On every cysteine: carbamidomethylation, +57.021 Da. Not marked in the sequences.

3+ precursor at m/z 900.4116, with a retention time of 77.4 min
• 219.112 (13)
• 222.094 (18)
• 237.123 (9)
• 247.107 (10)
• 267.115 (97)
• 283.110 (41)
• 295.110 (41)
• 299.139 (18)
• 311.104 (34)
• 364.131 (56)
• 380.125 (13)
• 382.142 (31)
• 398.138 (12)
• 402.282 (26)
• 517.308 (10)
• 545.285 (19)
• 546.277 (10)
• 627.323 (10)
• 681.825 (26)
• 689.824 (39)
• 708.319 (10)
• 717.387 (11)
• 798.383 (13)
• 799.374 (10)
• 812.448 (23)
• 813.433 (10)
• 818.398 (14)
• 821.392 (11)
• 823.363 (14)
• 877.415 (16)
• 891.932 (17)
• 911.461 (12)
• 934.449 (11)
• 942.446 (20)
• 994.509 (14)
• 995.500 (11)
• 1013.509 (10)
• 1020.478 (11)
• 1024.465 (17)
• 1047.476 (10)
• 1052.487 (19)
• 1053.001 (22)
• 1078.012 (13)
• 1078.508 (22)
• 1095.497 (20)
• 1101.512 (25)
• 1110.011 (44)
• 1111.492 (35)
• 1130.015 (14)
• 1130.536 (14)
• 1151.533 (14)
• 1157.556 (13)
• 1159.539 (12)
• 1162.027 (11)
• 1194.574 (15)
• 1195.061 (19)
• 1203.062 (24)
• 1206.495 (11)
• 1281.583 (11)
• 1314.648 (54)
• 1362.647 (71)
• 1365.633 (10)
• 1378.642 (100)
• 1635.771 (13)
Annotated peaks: y3 402.282 | y4 517.308 | y6 717.387 | y7 877.415 | y8 1024.465 | y9 1111.492 | y11 1281.583 | y12 1378.642 | y12 2+ 689.824 | y15 1635.771 | y15 2+ 818.398 | y16 2+ 891.932 | y17 2+ 942.446 | y19 2+ 1052.487 | y20 2+ 1110.011 | y21 2+ 1159.539 | y22 2+ 1203.062 | b2 295.110 | b3 382.142 | y12-CH4SO 1314.648 | y20-CH4SO 2+ 1078.012 | y20-NH3 2+ 1101.512 | b3-H2O 364.131 | a2 267.115 | y20-CH4SO 2+ iso1 1078.508
Peptide call: MYSVN[+0.9840]GYTFGSLPGLSM[+15.9949]CAEDRVK (98%)
Modifications: deamidation on N5 and oxidation on M17
Bond coverage: 15 of 23

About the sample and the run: Sampled organism(s): Homo sapiens. The sample: material: depleted plasma; treatment: adalimumab; clinical group: axial spondyloarthritis, non-responder. Proteolytic enzyme: trypsin. The mass spectrometer used for acquisition was Q Exactive HF.